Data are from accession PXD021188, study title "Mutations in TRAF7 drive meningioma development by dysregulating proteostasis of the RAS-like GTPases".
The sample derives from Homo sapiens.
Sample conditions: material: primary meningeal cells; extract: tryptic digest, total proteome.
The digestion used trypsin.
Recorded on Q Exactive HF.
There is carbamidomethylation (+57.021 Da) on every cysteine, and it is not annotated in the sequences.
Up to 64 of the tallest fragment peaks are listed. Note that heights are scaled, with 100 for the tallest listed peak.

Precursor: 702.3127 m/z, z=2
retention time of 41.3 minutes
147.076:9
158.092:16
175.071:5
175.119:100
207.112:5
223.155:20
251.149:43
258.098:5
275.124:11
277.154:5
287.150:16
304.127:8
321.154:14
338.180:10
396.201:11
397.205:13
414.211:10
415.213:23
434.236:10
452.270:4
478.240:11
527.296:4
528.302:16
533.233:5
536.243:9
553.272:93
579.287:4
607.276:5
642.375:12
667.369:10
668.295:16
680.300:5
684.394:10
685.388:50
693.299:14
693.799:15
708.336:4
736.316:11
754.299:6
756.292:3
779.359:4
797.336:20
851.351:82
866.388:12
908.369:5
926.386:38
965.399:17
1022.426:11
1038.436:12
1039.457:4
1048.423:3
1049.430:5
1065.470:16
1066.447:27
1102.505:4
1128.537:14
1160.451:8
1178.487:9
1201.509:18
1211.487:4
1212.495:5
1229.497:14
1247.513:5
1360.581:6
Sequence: SSFREEDNTYR, probability 0.99
Mods: none | Chemical formula: C58H86N18O23 | Precursor error: -0.3 ppm | Intensity explained: 61% | Bond coverage: 8 of 10 | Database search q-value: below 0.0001 | Protein: AP-1 complex subunit gamma-1 (AP1G1, O43747) | Position in protein: 36-46 | Taxon: Homo sapiens | Observed mass: 1402.611 Da | Residues whose order the peaks leave open: F3-R4
Fragment matches: 147.08 [a2], 158.09 [y1-NH3], 175.07 [b2], 175.12 [y1], 304.13 [b3-H2O], 321.15 [y2-NH3], 338.18 [y2], 478.24 [b4], 533.23 [y8-NH3++], 536.24 [y4-NH3], 553.27 [y4], 579.29 [a5], 607.28 [b5], 668.30 [y5], 693.30 [parent-H2O++], 693.80 [parent-NH3++], 736.32 [b6], 797.34 [y6], 851.35 [b7], 908.37 [y7-H2O], 926.39 [y7], 965.40 [b8], 1048.42 [b9-H2O], 1049.43 [b9-NH3], 1065.47 [y8-NH3], 1066.45 [b9], 1201.51 [a10], 1211.49 [b10-H2O], 1212.50 [b10-NH3], 1229.50 [b10]